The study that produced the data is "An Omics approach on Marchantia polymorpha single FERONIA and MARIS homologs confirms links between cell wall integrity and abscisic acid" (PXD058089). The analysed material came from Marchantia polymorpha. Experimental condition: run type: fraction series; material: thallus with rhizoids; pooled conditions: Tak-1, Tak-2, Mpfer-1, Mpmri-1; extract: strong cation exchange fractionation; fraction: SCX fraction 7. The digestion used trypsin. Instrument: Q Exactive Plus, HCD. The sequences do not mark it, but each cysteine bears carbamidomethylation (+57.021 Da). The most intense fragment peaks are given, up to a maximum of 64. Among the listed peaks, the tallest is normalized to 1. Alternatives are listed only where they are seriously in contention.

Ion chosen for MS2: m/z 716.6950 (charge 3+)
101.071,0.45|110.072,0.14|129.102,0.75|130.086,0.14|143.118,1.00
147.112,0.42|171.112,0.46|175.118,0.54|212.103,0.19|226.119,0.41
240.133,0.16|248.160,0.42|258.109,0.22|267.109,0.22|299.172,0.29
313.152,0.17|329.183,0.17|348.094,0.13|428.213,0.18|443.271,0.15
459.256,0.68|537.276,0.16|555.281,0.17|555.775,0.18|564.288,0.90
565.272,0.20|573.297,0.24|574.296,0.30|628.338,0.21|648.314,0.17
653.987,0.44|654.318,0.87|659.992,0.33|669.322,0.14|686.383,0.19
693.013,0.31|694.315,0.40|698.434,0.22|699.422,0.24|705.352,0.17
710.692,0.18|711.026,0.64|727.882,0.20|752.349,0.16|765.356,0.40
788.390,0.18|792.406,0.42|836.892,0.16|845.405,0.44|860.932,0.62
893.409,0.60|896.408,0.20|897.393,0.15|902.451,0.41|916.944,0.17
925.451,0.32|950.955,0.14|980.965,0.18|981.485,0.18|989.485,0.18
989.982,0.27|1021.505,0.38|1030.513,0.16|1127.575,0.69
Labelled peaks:
147.112	y1 +K
248.160	y2 +T
459.256	y4 +PN
573.297	y5 +N
686.383	y6 +L
902.451	y8 +SE
1030.513	y9 +Q
1127.575	y10 +P
564.288	y10^2
628.338	y11^2 +K
727.882	y13^2 +AQ
792.406	y14^2 +E
860.932	y15^2 +H
925.451	y16^2 +E
989.485	y17^2 +Q
659.992	y17^3
693.013	y18^3 +V
171.112	b2 +AV
299.172	b3 +Q
428.213	b4 +E
565.272	b5 +H
694.315	b6 +E
765.356	b7 +A
893.409	b8 +Q
1021.505	b9 +K
788.390	b14^2
845.405	b15^2 +N
950.955	b17^2 +PN
129.102	y1-18
130.086	y1-17
555.281	y5-18
555.775	y10-17^2
916.944	y16-17^2
980.965	y17-17^2
836.892	b15-17^2
143.118	a2
537.276	a5
710.692	precursor-18^3
711.026	precursor-17^3
212.103	internal NP
226.119	internal PQ
258.109	internal QE
267.109	internal EH
313.152	internal PQS
669.322	internal PQSELN
101.071	Q immonium
110.072	H immonium
989.982	y17^2 iso1
Assignment: AVQEHEAQKPQSELNPNTK
Confidence in the match: very strong, 99%
PTMs: none; Molecular formula: C90H146N28O33; Theoretical neutral mass: 2147.0607 Da; Cleavages seen: 16 of 18; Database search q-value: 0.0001; Neutral mass: 2147.063 Da; Order taken from the database: S12-E13, P16-N17